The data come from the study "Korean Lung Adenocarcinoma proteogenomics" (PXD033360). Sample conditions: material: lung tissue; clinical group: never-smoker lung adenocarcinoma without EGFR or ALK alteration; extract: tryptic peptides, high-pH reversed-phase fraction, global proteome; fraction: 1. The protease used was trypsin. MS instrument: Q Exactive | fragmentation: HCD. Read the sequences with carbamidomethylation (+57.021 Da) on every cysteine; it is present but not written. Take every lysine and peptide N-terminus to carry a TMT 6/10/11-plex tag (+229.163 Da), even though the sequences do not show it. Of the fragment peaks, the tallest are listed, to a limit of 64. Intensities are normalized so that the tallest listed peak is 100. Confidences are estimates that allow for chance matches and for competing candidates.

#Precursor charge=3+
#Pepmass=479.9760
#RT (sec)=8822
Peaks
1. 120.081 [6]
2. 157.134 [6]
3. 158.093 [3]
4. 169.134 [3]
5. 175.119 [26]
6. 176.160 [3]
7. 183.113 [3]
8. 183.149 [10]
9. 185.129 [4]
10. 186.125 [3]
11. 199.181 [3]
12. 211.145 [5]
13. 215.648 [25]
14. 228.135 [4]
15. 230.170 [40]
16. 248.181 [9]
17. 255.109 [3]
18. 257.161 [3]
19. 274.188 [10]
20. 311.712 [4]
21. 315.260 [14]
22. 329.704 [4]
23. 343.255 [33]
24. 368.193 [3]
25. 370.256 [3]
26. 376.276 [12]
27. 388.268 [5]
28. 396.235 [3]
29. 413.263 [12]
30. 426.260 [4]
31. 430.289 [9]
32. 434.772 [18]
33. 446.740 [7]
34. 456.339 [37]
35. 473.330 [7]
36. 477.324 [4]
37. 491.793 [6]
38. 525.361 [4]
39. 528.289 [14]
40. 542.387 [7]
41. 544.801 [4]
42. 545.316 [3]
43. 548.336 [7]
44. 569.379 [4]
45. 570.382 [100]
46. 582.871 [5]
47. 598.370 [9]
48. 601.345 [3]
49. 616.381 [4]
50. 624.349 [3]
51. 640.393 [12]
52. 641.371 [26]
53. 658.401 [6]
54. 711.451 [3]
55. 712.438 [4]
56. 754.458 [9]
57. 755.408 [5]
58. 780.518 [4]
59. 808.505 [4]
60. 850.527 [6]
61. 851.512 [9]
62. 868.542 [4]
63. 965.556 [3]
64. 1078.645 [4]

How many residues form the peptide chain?
The peptide is 10 residues long.

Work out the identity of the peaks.
175.119 -> y1 +R, 274.188 -> y2 +V, 430.289 -> y3 +R, 215.648 -> y3++, 545.316 -> y4 +D, 658.401 -> y5 +L, 329.704 -> y5++, 868.542 -> y7 +PL, 434.772 -> y7++, 491.793 -> y8++ +N, 548.336 -> y9++ +L, 343.255 -> b1 +I, 456.339 -> b2 +L, 570.382 -> b3 +N, 780.518 -> b5 +PL, 582.871 -> b8++ +LDR, 158.093 -> y1-NH3, 257.161 -> y2-NH3, 413.263 -> y3-NH3, 528.289 -> y4-NH3, 640.393 -> y5-H2O, 641.371 -> y5-NH3, 754.458 -> y6-NH3, 850.527 -> y7-H2O, 851.512 -> y7-NH3, 426.260 -> y7-NH3++, 965.556 -> y8-NH3, 1078.645 -> y9-NH3, 315.260 -> a1, 542.387 -> a3, 183.149 -> int(PL-CO), 211.145 -> int(PL), 228.135 -> int(LN), 230.170 -> cleaved tag

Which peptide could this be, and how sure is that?
ILNPLLDRVR
Reliability: confident
Lower-ranked matches: none found

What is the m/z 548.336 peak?
m/z 548.336 is labelled y9++, which refers to the last 9 residues (LNPLLDRVR), charge 2+.

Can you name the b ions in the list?
b1, b2, b3, b5 and b8.

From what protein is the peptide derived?
Plakophilin-3 (PKP3, Q9Y446), residues 656 to 665.